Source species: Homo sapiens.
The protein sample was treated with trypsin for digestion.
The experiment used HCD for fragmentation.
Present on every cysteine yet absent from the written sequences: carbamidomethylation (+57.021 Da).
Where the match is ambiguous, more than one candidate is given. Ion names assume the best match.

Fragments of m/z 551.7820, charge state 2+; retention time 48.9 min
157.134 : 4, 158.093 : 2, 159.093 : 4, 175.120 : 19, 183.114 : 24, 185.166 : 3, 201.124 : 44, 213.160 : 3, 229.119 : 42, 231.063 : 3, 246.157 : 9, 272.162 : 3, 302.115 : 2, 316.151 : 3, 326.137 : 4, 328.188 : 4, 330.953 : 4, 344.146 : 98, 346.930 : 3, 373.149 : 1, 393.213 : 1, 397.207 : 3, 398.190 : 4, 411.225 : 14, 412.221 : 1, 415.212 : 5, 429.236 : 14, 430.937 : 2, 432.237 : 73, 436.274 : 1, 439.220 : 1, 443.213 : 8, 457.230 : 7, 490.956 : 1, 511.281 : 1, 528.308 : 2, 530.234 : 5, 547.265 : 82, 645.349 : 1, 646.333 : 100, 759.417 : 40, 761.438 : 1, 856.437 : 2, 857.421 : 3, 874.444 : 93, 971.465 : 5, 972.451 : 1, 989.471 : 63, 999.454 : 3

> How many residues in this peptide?
It contains 9 residues.

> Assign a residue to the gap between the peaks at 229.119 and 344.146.
A residue mass of 115.027, that of aspartate (D), matches the observed gap of 115.027.

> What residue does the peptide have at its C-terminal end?
Arginine (R)

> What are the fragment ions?
175.120 -> y1 +R; 246.157 -> y2 +A; 432.237 -> y3 +W; 547.265 -> y4 +N(deam); 646.333 -> y5 +V; 759.417 -> y6 +L; 874.444 -> y7 +D; 989.471 -> y8 +D; 229.119 -> b2 +LD; 344.146 -> b3 +D; 457.230 -> b4 +L; 158.093 -> y1-NH3; 415.212 -> y3-NH3; 530.234 -> y4-NH3; 856.437 -> y7-H2O; 857.421 -> y7-NH3; 971.465 -> y8-H2O; 972.451 -> y8-NH3; 326.137 -> b3-H2O; 439.220 -> b4-H2O; 201.124 -> a2; 316.151 -> a3; 429.236 -> a4; 185.166 -> internal LV-CO; 213.160 -> internal LV; 231.063 -> internal DD; 302.115 -> internal N(deam)W; 328.188 -> internal DLV; 373.149 -> internal N(deam)WA; 443.213 -> internal DDLV; 159.093 -> W immonium

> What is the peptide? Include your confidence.
LDDLVN(deam)WAR (secure, 99%)

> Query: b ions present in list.
b2, b3 and b4.

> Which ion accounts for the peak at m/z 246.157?
mz=246.157; ion=y2; description=the last 2 residues (AR), charge 1+

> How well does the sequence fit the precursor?
The expected m/z is 551.7800, making the error +3.6 ppm.